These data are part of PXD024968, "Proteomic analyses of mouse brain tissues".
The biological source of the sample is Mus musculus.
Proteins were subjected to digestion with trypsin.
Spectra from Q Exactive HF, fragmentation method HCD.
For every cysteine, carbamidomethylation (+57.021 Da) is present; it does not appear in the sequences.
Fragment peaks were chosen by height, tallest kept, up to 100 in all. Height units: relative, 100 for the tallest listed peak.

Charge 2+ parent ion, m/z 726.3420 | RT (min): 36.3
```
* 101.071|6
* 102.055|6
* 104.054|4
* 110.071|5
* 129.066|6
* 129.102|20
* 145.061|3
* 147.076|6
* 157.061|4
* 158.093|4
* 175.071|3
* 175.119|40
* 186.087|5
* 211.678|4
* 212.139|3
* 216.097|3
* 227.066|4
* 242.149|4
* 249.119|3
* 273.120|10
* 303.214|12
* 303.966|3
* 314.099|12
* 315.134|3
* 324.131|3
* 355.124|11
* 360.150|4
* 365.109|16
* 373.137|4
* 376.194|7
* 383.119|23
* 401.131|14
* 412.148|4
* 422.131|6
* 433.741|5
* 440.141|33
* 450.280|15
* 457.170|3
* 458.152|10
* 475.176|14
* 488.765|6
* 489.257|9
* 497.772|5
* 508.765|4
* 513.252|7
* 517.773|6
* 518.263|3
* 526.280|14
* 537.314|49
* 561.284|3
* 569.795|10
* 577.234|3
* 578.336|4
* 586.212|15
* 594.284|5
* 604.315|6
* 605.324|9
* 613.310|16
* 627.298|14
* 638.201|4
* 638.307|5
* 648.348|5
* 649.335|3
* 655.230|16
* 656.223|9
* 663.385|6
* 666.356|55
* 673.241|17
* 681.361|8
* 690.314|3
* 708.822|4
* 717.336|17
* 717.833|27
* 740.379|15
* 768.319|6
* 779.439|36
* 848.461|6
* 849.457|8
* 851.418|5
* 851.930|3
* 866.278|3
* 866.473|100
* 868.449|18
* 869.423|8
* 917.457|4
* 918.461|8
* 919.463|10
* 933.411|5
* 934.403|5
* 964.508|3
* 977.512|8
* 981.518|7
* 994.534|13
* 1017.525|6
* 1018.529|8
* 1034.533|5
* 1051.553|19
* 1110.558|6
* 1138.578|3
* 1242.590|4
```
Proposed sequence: [Gln->pyro-Glu]-QDSSGQSLESFKR (near certain, 99%)
Backbone bonds with an ion: 11 of 12
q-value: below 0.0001
From protein: Myosin-binding protein C, fast-type (Mybpc2, Q5XKE0)
Protein positions: 154-166
Species: Mus musculus
Order not shown by the fragments: Q1-D2
Fragment assignments: 101.071 Imm-Q; 102.055 Imm-E; 145.061 int. SG; 147.076 int. SS-28; 157.061 int. SS-18; 158.093 y_1-17; 175.071 int. SS; 175.119 y_1; 186.087 int. GQ; 216.097 int. QS; 227.066 b_2; 273.120 int. SGQ; 303.214 y_2; 314.099 b_3; 360.150 int. SSGQ; 373.137 a_4; 383.119 b_4-18; 401.131 b_4; 433.741 y_7^2+; 440.141 b_5-18; 450.280 y_3; 458.152 b_5; 488.765 y_8-18^2+; 489.257 y_8-17^2+; 497.772 y_8^2+; 526.280 y_9^2+; 537.314 y_4; 561.284 y_10-17^2+; 569.795 y_10^2+; 586.212 b_6; 613.310 y_11^2+; 648.348 y_5-18; 649.335 y_5-17; 655.230 b_7-18; 666.356 y_5; 673.241 b_7; 717.336 parent-18^2+; 717.833 parent-17^2+; 768.319 b_8-18; 779.439 y_6; 848.461 y_7-18; 866.473 y_7; 977.512 y_8-17; 994.534 y_8; 1034.533 y_9-17; 1051.553 y_9; 1138.578 y_10
Probably co-isolated: KM[Oxidation]EGDLNEMEIQLNHSNR [z=3] - 376.194 y_3; 513.252 y_4; 627.298 y_5; 690.314 b_6; 740.379 y_6; 981.518 y_8; 1110.558 y_9